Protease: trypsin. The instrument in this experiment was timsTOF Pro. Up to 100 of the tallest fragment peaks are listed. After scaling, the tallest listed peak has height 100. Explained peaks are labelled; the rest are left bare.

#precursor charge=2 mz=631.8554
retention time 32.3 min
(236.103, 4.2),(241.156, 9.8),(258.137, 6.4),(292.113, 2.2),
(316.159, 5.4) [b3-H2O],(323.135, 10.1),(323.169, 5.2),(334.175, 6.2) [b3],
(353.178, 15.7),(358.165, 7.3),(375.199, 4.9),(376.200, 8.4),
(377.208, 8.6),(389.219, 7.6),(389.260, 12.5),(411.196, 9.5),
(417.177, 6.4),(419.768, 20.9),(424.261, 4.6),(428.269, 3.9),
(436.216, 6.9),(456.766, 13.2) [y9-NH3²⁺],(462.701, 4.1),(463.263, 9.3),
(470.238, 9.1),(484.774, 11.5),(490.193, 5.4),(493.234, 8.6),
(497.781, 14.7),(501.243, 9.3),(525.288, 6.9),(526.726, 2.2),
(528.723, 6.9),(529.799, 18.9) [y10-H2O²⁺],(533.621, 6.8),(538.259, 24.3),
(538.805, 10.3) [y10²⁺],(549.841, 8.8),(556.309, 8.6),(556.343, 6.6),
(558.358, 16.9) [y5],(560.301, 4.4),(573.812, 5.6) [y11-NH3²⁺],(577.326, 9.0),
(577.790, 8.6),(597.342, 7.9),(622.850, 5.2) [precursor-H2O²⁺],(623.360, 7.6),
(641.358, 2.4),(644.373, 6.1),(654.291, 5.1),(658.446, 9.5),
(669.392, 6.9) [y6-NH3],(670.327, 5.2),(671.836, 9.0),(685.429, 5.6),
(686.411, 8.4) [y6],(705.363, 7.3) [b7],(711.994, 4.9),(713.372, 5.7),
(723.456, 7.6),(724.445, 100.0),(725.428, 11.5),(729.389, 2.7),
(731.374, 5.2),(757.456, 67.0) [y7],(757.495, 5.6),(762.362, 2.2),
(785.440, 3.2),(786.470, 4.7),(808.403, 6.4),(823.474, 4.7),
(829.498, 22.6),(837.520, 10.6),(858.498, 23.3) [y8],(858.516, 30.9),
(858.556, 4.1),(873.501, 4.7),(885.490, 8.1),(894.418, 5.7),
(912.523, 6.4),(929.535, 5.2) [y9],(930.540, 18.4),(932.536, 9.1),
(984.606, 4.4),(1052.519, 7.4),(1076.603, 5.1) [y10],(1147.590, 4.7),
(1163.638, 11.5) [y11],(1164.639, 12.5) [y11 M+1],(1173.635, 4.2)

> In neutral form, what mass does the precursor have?
The neutral mass is 1261.696 Da, from (m/z − 1.00728) × 2.

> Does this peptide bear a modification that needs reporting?
The answer is no.

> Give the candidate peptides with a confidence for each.
VSFATAQGIIQK
Match confidence: very strong, 99%

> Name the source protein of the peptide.
Cytochrome c domain membrane protein (CCNA_02690, A0A0H3C9R9), residues 310 to 321.